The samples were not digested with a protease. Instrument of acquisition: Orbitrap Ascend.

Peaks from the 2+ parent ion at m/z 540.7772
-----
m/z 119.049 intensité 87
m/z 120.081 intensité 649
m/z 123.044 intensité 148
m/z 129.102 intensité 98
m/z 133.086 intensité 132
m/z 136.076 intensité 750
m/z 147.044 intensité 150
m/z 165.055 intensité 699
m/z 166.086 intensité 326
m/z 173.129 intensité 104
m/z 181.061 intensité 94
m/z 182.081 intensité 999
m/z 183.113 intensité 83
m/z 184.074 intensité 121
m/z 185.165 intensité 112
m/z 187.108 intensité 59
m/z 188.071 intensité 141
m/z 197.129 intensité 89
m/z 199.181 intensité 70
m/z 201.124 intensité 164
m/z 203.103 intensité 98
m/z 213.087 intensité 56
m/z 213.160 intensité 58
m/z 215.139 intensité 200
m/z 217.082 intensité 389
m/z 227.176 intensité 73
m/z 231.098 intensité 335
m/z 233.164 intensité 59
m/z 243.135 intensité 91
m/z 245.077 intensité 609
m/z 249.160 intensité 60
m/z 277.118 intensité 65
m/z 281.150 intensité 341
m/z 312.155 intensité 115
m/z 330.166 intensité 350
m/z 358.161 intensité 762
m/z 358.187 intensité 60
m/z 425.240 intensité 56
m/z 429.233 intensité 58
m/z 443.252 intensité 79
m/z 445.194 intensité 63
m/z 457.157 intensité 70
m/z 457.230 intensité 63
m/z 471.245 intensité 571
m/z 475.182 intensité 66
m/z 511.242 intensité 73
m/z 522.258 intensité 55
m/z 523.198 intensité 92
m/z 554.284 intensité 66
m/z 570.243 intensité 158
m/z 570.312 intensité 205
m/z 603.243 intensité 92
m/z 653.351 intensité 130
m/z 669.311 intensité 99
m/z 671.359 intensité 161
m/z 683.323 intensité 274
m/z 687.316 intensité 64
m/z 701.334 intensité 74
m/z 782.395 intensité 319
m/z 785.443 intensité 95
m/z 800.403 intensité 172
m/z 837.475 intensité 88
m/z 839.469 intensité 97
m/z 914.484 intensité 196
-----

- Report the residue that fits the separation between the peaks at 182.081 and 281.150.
  The gap comes to 99.069. The residue that fits is valine (V), residue mass 99.068.

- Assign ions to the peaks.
  y1 182.08
y2 281.15
y4 511.24
b2 245.08
b3 358.16
b4 471.25
b5 570.31
b6 671.36
b7 800.40
b6-18 653.35
b7-18 782.40
a2 217.08
a3 330.17
a4 443.25
internal-VT-28 173.13
internal-VT-18 183.11
internal-LV-28 185.17
internal-LL-28 199.18
internal-VT 201.12
internal-TE-28 203.10
internal-TE-18 213.09
internal-LV 213.16
internal-EL-28 215.14
internal-LL 227.18
internal-TE 231.10
internal-EL 243.14
internal-VTEV 429.23
immonium Y 136.08

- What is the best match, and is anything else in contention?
  DELLVTEVY, probability 0.99

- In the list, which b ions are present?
  b2, b3, b4, b5, b6 and b7.

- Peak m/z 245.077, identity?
  For m/z 245.077, the assignment is b2: the first 2 residues (DE), charge 1+.

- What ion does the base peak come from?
  What appears at m/z 182.081 is y1, namely the last residue (Y), charge 1+.

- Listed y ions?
  y1, y2 and y4.